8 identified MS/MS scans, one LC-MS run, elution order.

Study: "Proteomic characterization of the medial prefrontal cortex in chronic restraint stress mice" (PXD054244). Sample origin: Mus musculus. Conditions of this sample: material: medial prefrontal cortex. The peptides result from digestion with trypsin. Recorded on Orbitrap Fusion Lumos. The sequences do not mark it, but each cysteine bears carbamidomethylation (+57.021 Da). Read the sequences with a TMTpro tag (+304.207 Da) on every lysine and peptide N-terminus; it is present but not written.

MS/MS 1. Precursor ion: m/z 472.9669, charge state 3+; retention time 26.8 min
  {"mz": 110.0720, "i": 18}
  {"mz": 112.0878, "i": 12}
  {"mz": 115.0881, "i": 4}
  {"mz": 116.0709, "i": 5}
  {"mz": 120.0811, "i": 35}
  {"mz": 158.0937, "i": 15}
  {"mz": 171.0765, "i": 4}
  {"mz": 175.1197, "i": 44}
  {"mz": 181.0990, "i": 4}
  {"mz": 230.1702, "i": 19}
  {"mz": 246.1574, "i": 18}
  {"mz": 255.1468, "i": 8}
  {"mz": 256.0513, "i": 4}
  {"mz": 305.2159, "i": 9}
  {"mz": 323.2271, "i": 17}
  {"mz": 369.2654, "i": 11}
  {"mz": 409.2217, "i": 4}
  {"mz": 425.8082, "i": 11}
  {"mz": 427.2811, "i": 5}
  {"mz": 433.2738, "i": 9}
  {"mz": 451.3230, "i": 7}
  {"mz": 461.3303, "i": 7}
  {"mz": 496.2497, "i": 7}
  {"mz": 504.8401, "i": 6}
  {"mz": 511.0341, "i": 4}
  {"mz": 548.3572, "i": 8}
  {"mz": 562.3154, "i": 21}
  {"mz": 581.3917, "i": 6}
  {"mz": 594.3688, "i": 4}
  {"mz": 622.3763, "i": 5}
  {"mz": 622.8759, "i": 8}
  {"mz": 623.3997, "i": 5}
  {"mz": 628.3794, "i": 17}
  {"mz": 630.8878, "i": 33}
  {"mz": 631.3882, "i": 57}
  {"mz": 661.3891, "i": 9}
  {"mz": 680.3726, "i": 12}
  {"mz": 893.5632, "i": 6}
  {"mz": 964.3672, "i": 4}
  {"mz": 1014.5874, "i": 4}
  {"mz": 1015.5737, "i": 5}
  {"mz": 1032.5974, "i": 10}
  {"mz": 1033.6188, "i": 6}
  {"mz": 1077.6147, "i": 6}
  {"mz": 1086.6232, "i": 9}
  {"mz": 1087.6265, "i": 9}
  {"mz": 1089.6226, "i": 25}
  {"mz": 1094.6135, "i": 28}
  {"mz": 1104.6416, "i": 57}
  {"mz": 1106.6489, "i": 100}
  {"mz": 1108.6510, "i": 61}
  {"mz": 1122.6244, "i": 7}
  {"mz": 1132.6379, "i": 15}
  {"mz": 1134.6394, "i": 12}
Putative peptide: KIASSFR, probability 90% or KLASSFR, probability 5%
Intensity explained: 22%
Peaks accounted for for the first candidate: 112.0878 (immonium R-NH3), 120.0811 (immonium F), 158.0937 (y1-NH3), 175.1197 (y1), 305.2159 (whole tag), 369.2654 (b1 2+), 409.2217 (y3), 425.8082 (b2 2+), 461.3303 (b3 2+), 496.2497 (y4), 504.8401 (b4 2+), 548.3572 (b5 2+), 680.3726 (y6)

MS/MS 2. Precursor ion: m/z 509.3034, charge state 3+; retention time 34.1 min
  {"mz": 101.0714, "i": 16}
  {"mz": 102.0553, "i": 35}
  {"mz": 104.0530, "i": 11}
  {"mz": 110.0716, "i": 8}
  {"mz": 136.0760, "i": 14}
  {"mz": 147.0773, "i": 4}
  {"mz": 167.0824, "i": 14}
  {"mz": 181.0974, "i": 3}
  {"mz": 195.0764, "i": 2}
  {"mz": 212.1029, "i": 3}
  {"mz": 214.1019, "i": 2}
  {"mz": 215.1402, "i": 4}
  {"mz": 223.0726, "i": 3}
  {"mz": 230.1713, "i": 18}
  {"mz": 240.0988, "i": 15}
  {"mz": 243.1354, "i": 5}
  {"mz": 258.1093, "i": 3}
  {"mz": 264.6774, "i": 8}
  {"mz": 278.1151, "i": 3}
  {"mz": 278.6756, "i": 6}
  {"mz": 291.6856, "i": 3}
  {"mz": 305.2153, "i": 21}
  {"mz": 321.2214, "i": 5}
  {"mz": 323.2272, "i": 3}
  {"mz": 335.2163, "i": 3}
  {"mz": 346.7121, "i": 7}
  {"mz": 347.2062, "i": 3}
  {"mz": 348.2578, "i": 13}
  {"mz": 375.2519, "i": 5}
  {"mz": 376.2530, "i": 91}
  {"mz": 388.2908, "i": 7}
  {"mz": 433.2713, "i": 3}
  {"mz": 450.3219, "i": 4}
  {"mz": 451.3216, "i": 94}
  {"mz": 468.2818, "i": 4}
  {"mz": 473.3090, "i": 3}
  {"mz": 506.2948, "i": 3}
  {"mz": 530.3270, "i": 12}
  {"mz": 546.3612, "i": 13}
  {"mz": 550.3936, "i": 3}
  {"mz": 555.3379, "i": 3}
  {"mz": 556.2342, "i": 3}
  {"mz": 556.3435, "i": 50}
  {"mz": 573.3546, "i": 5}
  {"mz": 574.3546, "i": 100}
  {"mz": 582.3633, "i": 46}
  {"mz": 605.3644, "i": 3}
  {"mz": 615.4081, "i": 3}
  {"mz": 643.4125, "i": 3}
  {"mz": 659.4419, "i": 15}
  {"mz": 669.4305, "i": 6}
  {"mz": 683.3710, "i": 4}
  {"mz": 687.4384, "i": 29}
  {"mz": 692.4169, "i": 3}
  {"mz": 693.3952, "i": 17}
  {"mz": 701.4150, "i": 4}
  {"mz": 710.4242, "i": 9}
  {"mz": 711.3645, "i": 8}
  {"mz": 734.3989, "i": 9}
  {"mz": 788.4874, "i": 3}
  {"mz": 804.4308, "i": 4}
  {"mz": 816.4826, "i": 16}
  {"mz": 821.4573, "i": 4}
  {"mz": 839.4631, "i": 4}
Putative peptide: APTIEQMK, probability 99%
Intensity explained: 76%
Peaks accounted for: 101.0714 (immonium Q), 102.0553 (immonium E), 104.0530 (immonium M), 215.1402 (int(TI)), 240.0988 (int(EQ-H2O)), 243.1354 (int(IE)), 258.1093 (int(EQ)), 291.6856 (y2 2+), 305.2153 (whole tag), 348.2578 (a1), 376.2530 (b1), 451.3216 (y1), 473.3090 (b2), 546.3612 (a3), 556.3435 (b3-H2O), 574.3546 (b3), 582.3633 (y2), 659.4419 (a4), 669.4305 (b4-H2O), 687.4384 (b4), 693.3952 (y3-NH3), 710.4242 (y3), 788.4874 (a5), 816.4826 (b5), 821.4573 (y4-H2O), 839.4631 (y4)

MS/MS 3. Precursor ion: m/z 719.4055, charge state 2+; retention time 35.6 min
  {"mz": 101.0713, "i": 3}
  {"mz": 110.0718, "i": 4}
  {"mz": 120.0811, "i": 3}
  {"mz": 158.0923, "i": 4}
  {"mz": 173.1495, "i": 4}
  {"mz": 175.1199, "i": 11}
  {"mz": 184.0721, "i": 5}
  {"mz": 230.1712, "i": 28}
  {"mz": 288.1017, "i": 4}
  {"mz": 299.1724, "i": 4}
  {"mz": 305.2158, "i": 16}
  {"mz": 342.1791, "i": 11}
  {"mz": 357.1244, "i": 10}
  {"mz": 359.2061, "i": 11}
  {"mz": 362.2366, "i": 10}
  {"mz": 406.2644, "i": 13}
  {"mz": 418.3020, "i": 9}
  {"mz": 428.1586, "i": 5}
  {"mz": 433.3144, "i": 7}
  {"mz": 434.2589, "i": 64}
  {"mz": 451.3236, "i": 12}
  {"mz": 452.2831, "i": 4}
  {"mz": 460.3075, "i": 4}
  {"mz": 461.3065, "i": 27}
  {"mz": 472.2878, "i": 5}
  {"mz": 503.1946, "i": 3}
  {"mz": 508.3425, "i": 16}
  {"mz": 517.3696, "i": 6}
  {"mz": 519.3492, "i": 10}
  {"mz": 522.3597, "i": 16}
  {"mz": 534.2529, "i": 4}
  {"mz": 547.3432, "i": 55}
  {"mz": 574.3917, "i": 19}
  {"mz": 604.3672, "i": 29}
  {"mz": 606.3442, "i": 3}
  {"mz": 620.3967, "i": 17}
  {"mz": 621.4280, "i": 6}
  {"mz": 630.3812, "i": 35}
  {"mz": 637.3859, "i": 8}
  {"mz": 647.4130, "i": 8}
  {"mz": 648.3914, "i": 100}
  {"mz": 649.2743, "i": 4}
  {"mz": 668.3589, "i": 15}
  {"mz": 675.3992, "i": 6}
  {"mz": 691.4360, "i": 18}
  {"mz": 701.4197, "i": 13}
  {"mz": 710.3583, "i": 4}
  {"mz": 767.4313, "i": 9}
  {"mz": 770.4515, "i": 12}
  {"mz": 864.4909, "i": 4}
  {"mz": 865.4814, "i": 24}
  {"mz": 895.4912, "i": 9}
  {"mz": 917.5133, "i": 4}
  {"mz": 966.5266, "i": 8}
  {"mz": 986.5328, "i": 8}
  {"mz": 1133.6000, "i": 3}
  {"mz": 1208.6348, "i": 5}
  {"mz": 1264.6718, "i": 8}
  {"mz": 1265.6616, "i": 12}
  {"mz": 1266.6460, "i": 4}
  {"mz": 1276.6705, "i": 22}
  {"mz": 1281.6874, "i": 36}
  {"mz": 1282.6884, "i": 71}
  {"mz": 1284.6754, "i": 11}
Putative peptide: FSEVQALPSR, probability 90%
Intensity explained: 14%
Protein: Leucine-rich repeat LGI family member 3 (Lgi3, Q8K406)
Species: Mus musculus
Peaks accounted for: 101.0713 (immonium Q), 120.0811 (immonium F), 158.0923 (y1-NH3), 175.1199 (y1), 305.2158 (whole tag), 342.1791 (y3-NH3), 359.2061 (y3), 452.2831 (b1), 472.2878 (y4), 668.3589 (b3), 767.4313 (b4), 770.4515 (y7), 895.4912 (b5), 966.5266 (b6), 986.5328 (y9)

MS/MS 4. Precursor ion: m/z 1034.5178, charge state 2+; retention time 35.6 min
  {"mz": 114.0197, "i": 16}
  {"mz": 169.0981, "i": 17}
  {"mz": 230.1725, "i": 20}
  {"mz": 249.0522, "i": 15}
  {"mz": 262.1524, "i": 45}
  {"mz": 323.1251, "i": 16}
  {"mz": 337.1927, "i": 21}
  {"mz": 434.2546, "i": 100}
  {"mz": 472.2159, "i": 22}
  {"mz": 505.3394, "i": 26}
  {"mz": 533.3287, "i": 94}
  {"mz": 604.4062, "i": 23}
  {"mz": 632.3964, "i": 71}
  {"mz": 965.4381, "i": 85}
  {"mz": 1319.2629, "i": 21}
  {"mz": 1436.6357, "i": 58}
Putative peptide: EVVPSTADATWESESR, probability 90%
Intensity explained: 73%
Protein: Neurocan core protein (Ncan, P55066)
Species: Mus musculus
Peaks accounted for: 262.1524 (y2), 434.2546 (b1), 533.3287 (b2), 604.4062 (a3), 632.3964 (b3), 965.4381 (y8), 1436.6357 (y13)

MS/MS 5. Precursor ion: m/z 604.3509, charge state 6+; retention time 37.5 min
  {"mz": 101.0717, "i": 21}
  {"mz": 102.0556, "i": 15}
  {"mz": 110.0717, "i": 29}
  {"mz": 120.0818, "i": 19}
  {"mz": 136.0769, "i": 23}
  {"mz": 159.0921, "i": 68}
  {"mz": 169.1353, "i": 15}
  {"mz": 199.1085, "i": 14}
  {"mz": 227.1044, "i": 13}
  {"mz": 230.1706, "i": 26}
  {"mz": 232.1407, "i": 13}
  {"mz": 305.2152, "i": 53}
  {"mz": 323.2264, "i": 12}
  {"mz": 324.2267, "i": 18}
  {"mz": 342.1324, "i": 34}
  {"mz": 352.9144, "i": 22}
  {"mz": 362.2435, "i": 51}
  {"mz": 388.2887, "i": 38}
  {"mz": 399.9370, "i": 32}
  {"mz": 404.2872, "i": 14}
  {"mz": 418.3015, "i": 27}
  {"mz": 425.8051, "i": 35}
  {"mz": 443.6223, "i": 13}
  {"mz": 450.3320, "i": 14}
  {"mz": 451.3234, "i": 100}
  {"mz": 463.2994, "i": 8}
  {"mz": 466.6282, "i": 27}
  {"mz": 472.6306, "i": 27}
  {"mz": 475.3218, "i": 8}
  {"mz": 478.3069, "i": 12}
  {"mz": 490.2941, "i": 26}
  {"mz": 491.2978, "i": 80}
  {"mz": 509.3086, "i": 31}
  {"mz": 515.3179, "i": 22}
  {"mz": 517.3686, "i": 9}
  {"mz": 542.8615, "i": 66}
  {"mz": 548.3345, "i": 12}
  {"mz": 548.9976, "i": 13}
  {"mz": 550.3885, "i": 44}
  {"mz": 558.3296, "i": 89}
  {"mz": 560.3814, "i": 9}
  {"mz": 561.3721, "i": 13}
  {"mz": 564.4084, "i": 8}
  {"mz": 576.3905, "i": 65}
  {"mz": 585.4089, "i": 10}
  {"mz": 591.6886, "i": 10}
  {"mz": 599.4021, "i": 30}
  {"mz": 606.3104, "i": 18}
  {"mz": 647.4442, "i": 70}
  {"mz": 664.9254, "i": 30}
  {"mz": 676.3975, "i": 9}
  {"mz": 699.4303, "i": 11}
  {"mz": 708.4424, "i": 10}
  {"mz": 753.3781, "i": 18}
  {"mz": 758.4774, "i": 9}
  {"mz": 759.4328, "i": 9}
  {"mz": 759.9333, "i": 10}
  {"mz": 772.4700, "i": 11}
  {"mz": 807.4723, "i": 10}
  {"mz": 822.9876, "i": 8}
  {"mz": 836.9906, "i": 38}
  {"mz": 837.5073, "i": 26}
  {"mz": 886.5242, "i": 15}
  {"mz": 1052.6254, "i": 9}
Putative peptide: IKPHLMSQEVPEDWDKQPVK, probability 99%
Intensity explained: 62%
Protein: Protein disulfide-isomerase (P4hb, P09103)
Species: Mus musculus
Peaks accounted for: 101.0717 (immonium Q), 102.0556 (immonium E), 110.0717 (immonium H), 159.0921 (immonium W), 199.1085 (int(PE-CO)), 227.1044 (int(PE)), 305.2152 (whole tag), 324.2267 (y3 2+), 342.1324 (int(PED)), 362.2435 (b4 3+), 399.9370 (b5 3+), 418.3015 (b1), 425.8051 (b2 2+), 443.6223 (b6 3+), 451.3234 (y1), 472.6306 (b7 3+), 515.3179 (b8 3+), 542.8615 (b4 2+), 548.3345 (int(DK)), 550.3885 (y2), 558.3296 (b9 3+), 561.3721 (int(KQ)), 599.4021 (b5 2+), 647.4442 (y3), 664.9254 (b6 2+), 676.3975 (int(DKQ)), 699.4303 (b7-H2O 2+), 708.4424 (b7 2+), 758.4774 (y4-NH3), 772.4700 (b8 2+), 836.9906 (b9 2+), 886.5242 (b10 2+)

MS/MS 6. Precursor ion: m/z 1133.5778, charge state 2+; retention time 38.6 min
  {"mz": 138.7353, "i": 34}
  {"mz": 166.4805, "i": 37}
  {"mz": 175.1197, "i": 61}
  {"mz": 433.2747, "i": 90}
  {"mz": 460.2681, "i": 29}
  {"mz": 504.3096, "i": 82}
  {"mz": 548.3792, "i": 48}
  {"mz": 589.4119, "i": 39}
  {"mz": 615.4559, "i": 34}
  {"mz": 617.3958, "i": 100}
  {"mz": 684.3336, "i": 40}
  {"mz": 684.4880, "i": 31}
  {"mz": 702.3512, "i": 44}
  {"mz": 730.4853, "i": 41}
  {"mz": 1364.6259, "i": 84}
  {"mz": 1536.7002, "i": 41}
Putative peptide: QALLGDSSSQSWNAGVADR, probability 90%
Intensity explained: 60%
Protein: Syntaxin-6 (Stx6, Q9JKK1)
Species: Mus musculus
Peaks accounted for: 175.1197 (y1), 433.2747 (b1), 504.3096 (b2), 617.3958 (b3), 702.3512 (y7), 730.4853 (b4), 1364.6259 (y13)

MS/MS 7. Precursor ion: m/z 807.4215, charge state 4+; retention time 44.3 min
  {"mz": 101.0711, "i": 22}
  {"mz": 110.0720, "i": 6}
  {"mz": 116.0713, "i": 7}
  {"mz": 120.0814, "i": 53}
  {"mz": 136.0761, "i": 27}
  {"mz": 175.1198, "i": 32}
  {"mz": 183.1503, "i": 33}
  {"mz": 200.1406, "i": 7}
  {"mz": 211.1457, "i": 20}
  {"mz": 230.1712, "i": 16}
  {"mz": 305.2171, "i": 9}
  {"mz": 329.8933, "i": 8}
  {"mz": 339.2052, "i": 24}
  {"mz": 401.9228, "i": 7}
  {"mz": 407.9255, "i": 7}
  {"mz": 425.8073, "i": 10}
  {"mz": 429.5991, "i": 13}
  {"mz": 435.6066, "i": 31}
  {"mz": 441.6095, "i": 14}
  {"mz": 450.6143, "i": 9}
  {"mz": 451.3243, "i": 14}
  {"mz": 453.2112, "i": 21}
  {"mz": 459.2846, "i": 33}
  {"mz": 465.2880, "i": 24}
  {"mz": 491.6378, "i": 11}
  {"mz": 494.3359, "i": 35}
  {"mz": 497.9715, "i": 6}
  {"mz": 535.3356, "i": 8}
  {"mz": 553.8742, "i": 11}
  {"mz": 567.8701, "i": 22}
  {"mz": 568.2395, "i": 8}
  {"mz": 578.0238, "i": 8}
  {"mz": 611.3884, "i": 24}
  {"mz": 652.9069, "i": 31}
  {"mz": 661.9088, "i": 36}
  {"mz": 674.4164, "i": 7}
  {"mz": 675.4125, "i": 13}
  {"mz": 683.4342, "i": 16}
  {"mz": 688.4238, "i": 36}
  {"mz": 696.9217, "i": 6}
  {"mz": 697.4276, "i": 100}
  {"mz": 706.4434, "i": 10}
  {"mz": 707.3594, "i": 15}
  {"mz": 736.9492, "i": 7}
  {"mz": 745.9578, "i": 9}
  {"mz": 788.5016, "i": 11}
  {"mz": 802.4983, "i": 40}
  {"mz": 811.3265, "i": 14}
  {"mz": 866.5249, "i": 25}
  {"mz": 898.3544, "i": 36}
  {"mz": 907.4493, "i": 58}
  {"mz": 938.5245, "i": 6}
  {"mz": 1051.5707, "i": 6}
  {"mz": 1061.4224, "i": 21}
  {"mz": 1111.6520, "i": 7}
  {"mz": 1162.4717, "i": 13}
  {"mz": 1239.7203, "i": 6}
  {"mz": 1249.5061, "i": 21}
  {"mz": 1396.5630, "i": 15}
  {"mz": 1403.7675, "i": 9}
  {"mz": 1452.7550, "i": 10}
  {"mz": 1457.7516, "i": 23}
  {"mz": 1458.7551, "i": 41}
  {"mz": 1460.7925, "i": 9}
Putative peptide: KIHFSTAPIQVFSTYSNEDYDR, probability 90%
Intensity explained: 66%
Protein: Neurabin-2 (Ppp1r9b, Q6R891)
Species: Mus musculus
Peaks accounted for: 101.0711 (immonium Q), 110.0720 (immonium H), 120.0814 (immonium F), 136.0761 (immonium Y), 175.1198 (y1), 183.1503 (int(PI-CO)), 211.1457 (int(PI)), 305.2171 (whole tag), 329.8933 (b3 3+), 339.2052 (int(PIQ)), 407.9255 (b5 3+), 425.8073 (b2 2+), 441.6095 (b6 3+), 453.2112 (y3), 465.2880 (b7 3+), 494.3359 (b3 2+), 535.3356 (b9 3+), 567.8701 (b4 2+), 568.2395 (y4), 578.0238 (b10 3+), 611.3884 (b5 2+), 652.9069 (b6-H2O 2+), 661.9088 (b6 2+), 688.4238 (b7-H2O 2+), 697.4276 (b7 2+), 736.9492 (b8-H2O 2+), 745.9578 (b8 2+), 802.4983 (b9 2+), 811.3265 (y6), 866.5249 (b10 2+), 898.3544 (y7), 1061.4224 (y8), 1162.4717 (y9), 1249.5061 (y10), 1396.5630 (y11)

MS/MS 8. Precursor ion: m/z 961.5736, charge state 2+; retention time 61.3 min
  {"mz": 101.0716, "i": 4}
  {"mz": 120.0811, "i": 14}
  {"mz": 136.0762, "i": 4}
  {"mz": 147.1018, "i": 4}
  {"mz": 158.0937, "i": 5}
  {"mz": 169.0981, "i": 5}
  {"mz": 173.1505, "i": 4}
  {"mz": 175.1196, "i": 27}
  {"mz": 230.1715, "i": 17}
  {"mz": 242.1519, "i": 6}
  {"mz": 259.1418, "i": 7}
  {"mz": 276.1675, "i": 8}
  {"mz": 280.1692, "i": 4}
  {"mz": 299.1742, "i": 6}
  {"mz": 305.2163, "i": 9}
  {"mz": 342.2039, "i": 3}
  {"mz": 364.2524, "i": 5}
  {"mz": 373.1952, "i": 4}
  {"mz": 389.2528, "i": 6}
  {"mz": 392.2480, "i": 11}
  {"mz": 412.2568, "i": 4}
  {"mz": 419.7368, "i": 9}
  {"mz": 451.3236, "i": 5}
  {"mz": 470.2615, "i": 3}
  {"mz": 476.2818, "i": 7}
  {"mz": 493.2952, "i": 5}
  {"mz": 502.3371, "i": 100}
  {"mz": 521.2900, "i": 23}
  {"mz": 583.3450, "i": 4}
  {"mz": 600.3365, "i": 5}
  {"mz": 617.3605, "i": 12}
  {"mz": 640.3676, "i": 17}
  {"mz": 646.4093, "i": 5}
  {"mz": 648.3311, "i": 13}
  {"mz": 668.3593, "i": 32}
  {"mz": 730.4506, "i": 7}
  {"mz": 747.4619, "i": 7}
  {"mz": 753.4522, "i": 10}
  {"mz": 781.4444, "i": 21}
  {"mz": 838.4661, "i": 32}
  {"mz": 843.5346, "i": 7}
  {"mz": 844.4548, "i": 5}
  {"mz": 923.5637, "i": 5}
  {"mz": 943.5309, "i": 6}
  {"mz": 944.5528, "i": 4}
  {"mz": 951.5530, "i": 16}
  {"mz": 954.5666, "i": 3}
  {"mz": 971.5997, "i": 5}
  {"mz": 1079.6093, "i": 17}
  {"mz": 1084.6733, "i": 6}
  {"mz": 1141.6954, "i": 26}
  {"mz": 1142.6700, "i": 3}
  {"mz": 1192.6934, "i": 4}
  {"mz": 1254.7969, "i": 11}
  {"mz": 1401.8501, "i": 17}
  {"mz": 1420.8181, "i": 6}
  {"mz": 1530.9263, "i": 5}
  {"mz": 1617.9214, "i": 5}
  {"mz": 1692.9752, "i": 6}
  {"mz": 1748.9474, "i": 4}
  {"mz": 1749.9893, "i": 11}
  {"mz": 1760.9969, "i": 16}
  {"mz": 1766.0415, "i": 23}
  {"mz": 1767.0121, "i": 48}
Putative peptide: SEFIGLQLLDILTR, probability 99%
Intensity explained: 67%
Protein: Inverted formin-2 (Inf2, Q0GNC1)
Species: Mus musculus
Peaks accounted for: 101.0716 (immonium Q), 120.0811 (immonium F), 158.0937 (y1-NH3), 175.1196 (y1), 242.1519 (int(LQ)), 259.1418 (y2-NH3), 276.1675 (y2), 299.1742 (int(GLQ)), 305.2163 (whole tag), 342.2039 (int(LLD)), 364.2524 (a1), 389.2528 (y3), 392.2480 (b1), 412.2568 (int(IGLQ)), 470.2615 (int(QLLD)), 493.2952 (a2), 502.3371 (y4), 521.2900 (b2), 600.3365 (y5-NH3), 617.3605 (y5), 640.3676 (a3), 668.3593 (b3), 730.4506 (y6), 753.4522 (a4), 781.4444 (b4), 838.4661 (b5), 843.5346 (y7), 951.5530 (b6), 954.5666 (y8-NH3), 971.5997 (y8), 1079.6093 (b7), 1084.6733 (y9), 1141.6954 (y10), 1192.6934 (b8), 1401.8501 (y12), 1420.8181 (b10)